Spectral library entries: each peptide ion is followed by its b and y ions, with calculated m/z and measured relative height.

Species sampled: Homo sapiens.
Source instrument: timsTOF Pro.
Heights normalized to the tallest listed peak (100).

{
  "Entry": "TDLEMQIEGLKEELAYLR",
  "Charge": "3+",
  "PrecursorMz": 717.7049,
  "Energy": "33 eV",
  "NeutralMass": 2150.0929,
  "peaks": {"717.404": [100.0, "y12 2+"], "511.287": [86.2, "y8 2+"], "846.953": [79.6, "y14 2+"], "932.456": [68.4, "b16 2+"], "660.862": [67.8, "y11 2+"], "590.249": [65.1, "b5"], "451.266": [58.5, "y3"], "1021.568": [55.9, "y8"], "330.166": [55.3, "b3"], "968.016": [52.6, "y16 2+"], "911.474": [52.0, "y15 2+"], "459.209": [50.0, "b4"], "781.433": [47.4, "y13 2+"], "635.388": [46.0, "y5"], "1025.530": [40.8, "y17 2+"], "831.392": [36.8, "b7"], "596.340": [36.2, "y10 2+"], "1191.673": [36.2, "y10"], "522.303": [31.6, "y4"], "1134.652": [30.9, "y9"], "718.308": [27.6, "b6"], "1130.540": [24.3, "b10"], "764.430": [23.0, "y6"], "893.473": [15.8, "y7"]}
}

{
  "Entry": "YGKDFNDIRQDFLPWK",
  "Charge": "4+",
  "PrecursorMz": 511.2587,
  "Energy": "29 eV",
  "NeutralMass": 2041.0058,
  "peaks": {"659.351": [100.0, "y10 2+"], "676.815": [68.8, "b11 2+"], "750.349": [67.2, "b12 2+"], "333.192": [65.6, "y2"], "725.325": [65.6, "b6"], "430.245": [58.6, "y3"], "464.214": [53.1, "b4"], "349.187": [43.0, "b3"], "543.329": [39.1, "y4"], "716.373": [37.5, "y11 2+"], "933.483": [35.2, "y7"], "611.282": [27.3, "b5"]}
}

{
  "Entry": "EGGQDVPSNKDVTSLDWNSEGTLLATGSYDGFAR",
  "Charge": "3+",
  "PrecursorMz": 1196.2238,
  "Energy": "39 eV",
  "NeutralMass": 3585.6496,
  "peaks": {"246.156": [100.0, "y2"], "972.958": [100.0, "y18 2+"], "1157.559": [98.9, "y11"], "815.368": [93.3, "y7"], "487.178": [92.2, "b5"], "973.437": [82.2, "y9"], "1130.529": [80.0, "y21 2+"], "1270.643": [78.9, "y12"], "872.390": [68.9, "y8"], "1272.098": [55.6, "b24 2+"], "971.943": [53.3, "b18 2+"], "450.246": [47.8, "y4"], "728.336": [44.4, "y6"], "586.247": [42.2, "b6"], "1044.474": [22.2, "y10"]}
}

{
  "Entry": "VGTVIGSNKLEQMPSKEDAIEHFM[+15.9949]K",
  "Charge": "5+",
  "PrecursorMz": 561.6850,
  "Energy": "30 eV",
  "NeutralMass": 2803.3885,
  "peaks": {"675.822": [100.0, "y11 2+"], "446.223": [79.3, "y7 2+"], "974.961": [76.4, "y16 2+"], "724.348": [68.6, "y12 2+"], "614.351": [66.4, "b7"], "707.318": [65.0, "y5"], "632.306": [61.4, "y10 2+"], "294.148": [55.0, "y2"], "1139.546": [55.0, "y19 2+"], "470.297": [50.0, "b5"], "820.402": [49.3, "y6"], "578.276": [44.3, "y4"], "1006.466": [25.7, "y8"], "891.439": [20.7, "y7"]}
}

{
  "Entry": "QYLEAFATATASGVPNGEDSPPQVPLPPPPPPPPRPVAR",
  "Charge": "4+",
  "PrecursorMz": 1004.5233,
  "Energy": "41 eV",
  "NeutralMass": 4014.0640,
  "peaks": {"1303.198": [100.0, "y25 2+"], "744.446": [97.8, "y14 2+"], "396.746": [82.4, "y7 2+"], "792.972": [76.5, "y15 2+"], "995.483": [63.2, "b9"], "687.904": [58.1, "y13 2+"], "752.361": [49.3, "b6"], "1254.672": [43.4, "y24 2+"], "1096.531": [34.6, "b10"]}
}

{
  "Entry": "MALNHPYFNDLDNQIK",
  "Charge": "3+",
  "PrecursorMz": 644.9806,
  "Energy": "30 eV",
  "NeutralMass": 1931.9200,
  "peaks": {"865.928": [100.0, "y14 2+"], "837.372": [89.3, "b14 2+"], "959.479": [75.3, "y8"], "617.325": [70.9, "y5"], "901.447": [69.9, "y15 2+"], "1366.664": [58.1, "y11"], "430.212": [48.4, "b4"], "893.914": [46.2, "b15 2+"], "1203.525": [46.2, "b10"], "730.409": [35.5, "y6"], "974.455": [25.8, "b8"], "845.436": [22.6, "y7"], "1106.548": [15.1, "y9"]}
}

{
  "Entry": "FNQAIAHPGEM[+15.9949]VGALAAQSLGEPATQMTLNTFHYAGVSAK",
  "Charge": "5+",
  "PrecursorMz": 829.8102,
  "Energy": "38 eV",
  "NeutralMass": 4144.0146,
  "peaks": {"533.259": [100.0, "b10 2+"], "812.401": [73.6, "b16 2+"], "684.822": [69.8, "b13 2+"], "461.272": [62.0, "y5"], "720.340": [62.0, "b14 2+"], "1062.015": [55.8, "y20 2+"], "461.214": [54.2, "b4"], "532.309": [49.6, "y6"], "920.457": [49.6, "y17 2+"], "776.882": [45.0, "b15 2+"], "832.431": [45.0, "y8"], "955.465": [44.2, "b19 2+"], "782.394": [41.9, "b7"], "1033.504": [40.3, "y19 2+"], "305.182": [39.5, "y3"], "834.414": [31.0, "y15 2+"], "1408.722": [18.6, "y13"]}
}

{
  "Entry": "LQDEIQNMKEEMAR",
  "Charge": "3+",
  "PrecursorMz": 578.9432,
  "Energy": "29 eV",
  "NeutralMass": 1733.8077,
  "peaks": {"747.340": [100.0, "y12 2+"], "625.305": [23.4, "y10 2+"], "1008.460": [22.0, "y8"], "894.417": [21.3, "y7"], "506.239": [20.2, "y4"], "504.734": [19.9, "y8 2+"], "811.369": [19.2, "y13 2+"], "763.377": [18.1, "y6"], "242.150": [16.0, "b2"], "377.197": [15.5, "y3"], "635.282": [13.1, "y5"], "689.826": [12.3, "y11 2+"], "357.177": [11.0, "b3"], "486.219": [8.9, "b4"], "1136.519": [5.2, "y9"]}
}

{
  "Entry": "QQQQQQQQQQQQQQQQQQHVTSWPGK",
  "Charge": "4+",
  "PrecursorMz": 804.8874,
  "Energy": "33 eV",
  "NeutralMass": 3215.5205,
  "peaks": {"385.183": [100.0, "b3"], "904.445": [84.2, "y15 2+"], "897.417": [71.3, "b7"], "1032.504": [66.7, "y17 2+"], "712.357": [63.1, "y12 2+"], "257.124": [59.1, "b2"], "574.298": [56.2, "y5"], "648.328": [56.2, "y11 2+"], "641.300": [52.1, "b5"], "513.242": [51.5, "b4"], "776.387": [50.3, "y13 2+"], "968.475": [49.7, "y16 2+"], "675.346": [47.9, "y6"], "1025.476": [46.8, "b8"], "1160.562": [45.6, "y19 2+"], "301.187": [40.4, "y3"], "840.416": [36.3, "y14 2+"], "769.359": [35.7, "b6"], "1096.533": [32.7, "y18 2+"], "911.473": [26.9, "y8"], "774.414": [22.8, "y7"], "1153.534": [22.8, "b9"], "487.266": [17.0, "y4"], "1281.593": [17.0, "b10"]}
}

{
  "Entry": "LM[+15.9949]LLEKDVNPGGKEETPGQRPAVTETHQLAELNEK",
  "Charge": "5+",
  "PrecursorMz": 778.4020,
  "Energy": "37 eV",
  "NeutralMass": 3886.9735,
  "peaks": {"374.211": [100.0, "b3"], "390.198": [48.8, "y3"], "261.127": [48.4, "b2"], "840.434": [41.5, "y15 2+"], "770.906": [41.1, "b14 2+"], "703.362": [40.8, "y6"], "536.789": [40.4, "b9 2+"], "1059.551": [35.5, "y19 2+"], "944.505": [34.2, "y8"], "472.756": [33.4, "y8 2+"], "503.282": [30.7, "y4"], "982.513": [28.9, "y17 2+"], "487.295": [26.8, "b4"], "591.809": [26.1, "y10 2+"], "706.854": [26.1, "y12 2+"], "885.951": [24.4, "b16 2+"], "744.432": [22.3, "b6"], "816.446": [21.9, "y7"], "958.528": [16.0, "b8"], "706.384": [15.7, "b13 2+"], "859.459": [14.6, "b7"], "632.325": [12.2, "y5"], "756.389": [4.9, "y13 2+"]}
}

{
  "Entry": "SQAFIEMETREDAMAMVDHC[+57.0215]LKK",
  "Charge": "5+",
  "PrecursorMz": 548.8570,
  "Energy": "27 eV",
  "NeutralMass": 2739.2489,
  "peaks": {"551.281": [100.0, "y9 2+"], "676.330": [74.3, "b6"], "343.194": [72.1, "y5 2+"], "515.762": [70.6, "y8 2+"], "450.242": [69.1, "y7 2+"], "548.323": [55.9, "y4"], "547.287": [44.8, "b5"], "899.477": [42.7, "y7"], "434.203": [35.3, "b4"], "800.408": [27.2, "y6"], "685.381": [15.4, "y5"]}
}